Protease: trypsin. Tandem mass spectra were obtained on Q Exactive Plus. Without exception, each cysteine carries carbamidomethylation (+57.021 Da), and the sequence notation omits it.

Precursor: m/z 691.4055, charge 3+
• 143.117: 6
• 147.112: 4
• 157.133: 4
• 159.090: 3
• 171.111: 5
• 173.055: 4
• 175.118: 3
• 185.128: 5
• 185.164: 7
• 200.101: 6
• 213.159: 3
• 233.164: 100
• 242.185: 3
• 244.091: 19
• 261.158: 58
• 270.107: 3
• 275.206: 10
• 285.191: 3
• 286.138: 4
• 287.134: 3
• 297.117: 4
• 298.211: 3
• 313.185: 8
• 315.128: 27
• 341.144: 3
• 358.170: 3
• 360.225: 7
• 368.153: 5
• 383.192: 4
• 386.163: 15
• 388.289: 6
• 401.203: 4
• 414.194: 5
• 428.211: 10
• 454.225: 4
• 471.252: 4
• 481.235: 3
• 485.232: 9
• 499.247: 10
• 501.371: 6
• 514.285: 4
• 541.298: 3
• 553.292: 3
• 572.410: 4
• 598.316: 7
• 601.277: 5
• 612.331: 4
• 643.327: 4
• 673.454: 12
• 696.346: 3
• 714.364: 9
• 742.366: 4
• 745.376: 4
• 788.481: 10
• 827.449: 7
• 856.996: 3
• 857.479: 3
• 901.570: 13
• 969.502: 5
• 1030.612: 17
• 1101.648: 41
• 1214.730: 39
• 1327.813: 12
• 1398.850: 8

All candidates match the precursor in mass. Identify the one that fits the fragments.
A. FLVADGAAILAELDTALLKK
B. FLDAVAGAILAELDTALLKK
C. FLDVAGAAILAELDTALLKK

Result: A, FLVADGAAILAELDTALLKK.

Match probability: 0.99
Assigned peaks:
233.164,a_2+
261.158,b_2+
1101.648,y_10+
1214.730,y_11+
315.128,int. ADGA
244.091,int. ADG
1030.612,y_9+
901.570,y_8+
1327.813,y_12+
673.454,y_6+
275.206,y_2+
788.481,y_7+
313.185,int. GAAI
1398.850,y_13+
360.225,b_3+
185.164,int. LV-CO
388.289,y_3+
143.117,int. VA-CO
200.101,int. GAA
501.371,y_4+
185.128,int. AI
171.111,int. VA
745.376,b_8+
157.133,int. AI-CO
401.203,int. LDTA
286.138,int. VAD
147.112,y_1+
572.410,y_5+
173.055,int. DG
856.996,y_17++
213.159,int. LV
298.211,int. AIL
242.185,int. LK